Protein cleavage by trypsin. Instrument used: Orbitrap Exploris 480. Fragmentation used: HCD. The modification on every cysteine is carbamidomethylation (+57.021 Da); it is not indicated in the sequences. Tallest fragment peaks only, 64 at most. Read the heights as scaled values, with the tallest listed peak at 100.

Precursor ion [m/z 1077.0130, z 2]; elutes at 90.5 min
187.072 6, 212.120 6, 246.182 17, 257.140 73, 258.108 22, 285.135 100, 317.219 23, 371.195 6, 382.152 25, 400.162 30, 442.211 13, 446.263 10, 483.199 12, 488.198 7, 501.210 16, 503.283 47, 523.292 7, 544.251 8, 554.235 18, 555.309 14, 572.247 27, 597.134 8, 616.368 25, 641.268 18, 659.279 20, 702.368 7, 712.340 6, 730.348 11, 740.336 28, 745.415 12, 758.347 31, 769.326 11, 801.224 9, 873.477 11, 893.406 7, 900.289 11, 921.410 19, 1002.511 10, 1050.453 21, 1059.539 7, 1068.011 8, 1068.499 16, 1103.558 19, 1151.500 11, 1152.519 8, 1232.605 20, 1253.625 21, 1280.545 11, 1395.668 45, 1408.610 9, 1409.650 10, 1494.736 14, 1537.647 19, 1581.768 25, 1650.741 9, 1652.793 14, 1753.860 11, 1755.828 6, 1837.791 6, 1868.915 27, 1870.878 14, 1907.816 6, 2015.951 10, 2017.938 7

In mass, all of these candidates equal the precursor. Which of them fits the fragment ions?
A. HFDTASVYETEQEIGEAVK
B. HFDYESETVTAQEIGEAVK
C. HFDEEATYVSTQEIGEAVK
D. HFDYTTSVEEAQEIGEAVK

Pick A, HFDTASVYETEQEIGEAVK. The number of matched b and y ions is 31 for A, 17 for B, 17 for C and 17 for D.

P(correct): 0.90
Fragment ions: internal-GE = 187.072, y2 = 246.182, a2 = 257.140, internal-EQ = 258.108, b2 = 285.135, y3 = 317.219, internal-QEI = 371.195, b3-H2O = 382.152, b3 = 400.162, y4 = 446.263, b4-H2O = 483.199, internal-ETEQ = 488.198, b4 = 501.210, y5 = 503.283, a5 = 544.251, b5-H2O = 554.235, b5 = 572.247, y6 = 616.368, b6-H2O = 641.268, b6 = 659.279, a7 = 730.348, b7-H2O = 740.336, y7 = 745.415, b7 = 758.347, b13^2 = 769.326, y8 = 873.477, b8 = 921.410, y9 = 1002.511, b9 = 1050.453, precursor-H2O^2 = 1068.011, precursor-NH3^2 = 1068.499, y10 = 1103.558, b10 = 1151.500, y11 = 1232.605, b11 = 1280.545, y12 = 1395.668, b12 = 1408.610, y13 = 1494.736, b13 = 1537.647, y14 = 1581.768, b14 = 1650.741, y15 = 1652.793, y16 = 1753.860, b17 = 1907.816, y18 = 2015.951